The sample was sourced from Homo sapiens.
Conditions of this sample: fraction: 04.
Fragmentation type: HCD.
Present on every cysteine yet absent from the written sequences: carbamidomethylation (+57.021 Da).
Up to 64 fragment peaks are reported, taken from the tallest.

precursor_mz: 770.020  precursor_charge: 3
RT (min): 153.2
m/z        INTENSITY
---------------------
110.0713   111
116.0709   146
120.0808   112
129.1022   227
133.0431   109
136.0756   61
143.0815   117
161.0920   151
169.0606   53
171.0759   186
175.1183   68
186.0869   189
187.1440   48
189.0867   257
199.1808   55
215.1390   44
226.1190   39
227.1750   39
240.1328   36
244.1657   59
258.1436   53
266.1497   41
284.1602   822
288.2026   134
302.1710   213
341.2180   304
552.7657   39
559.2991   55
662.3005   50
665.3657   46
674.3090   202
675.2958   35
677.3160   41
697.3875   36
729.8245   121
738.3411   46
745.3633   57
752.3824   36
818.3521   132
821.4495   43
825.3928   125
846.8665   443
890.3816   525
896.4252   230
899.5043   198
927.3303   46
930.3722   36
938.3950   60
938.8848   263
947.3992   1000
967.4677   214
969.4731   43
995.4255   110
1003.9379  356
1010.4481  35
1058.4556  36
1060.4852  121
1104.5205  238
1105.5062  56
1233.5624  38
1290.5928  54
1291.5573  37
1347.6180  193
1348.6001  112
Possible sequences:
1) STLLNSGCQGGEHAACFTELR, confident
Mods: only the fixed ones | Calculated mass: 2307.0372 Da | Backbone bonds with an ion: 17 of 20 | Protein: 2'-5'-oligoadenylate synthase 3 (OAS3, Q9Y6K5) | Order taken from the database: S1-T2, F17-E19
Fragment annotation:
175.1183: y1+ +R
288.2026: y2+ +L
665.3657: y5+ +FTE
825.3928: y6+ +C
896.4252: y7+ +A
967.4677: y8+ +A
1104.5205: y9+ +H
552.7657: y9++
1233.5624: y10+ +E
1290.5928: y11+ +G
1347.6180: y12+ +G
674.3090: y12++
738.3411: y13++ +Q
818.3521: y14++ +C
846.8665: y15++ +G
890.3816: y16++ +S
947.3992: y17++ +N
1003.9379: y18++ +L
1060.4852: y19++ +L
189.0867: b2+ +ST
302.1710: b3+ +L
729.8245: y13-NH3++
938.3950: y17-H2O++
938.8848: y17-NH3++
995.4255: y18-NH3++
171.0759: b2-H2O+
284.1602: b3-H2O+
1058.4556: b11-NH3+
161.0920: a2+
143.0815: int. AA
186.0869: int. QG
187.1440: int. TL-CO
199.1808: int. LL-CO
215.1390: int. TL
227.1750: int. LL
341.2180: int. LLN
110.0713: imm H
120.0808: imm F
133.0431: imm C(cam)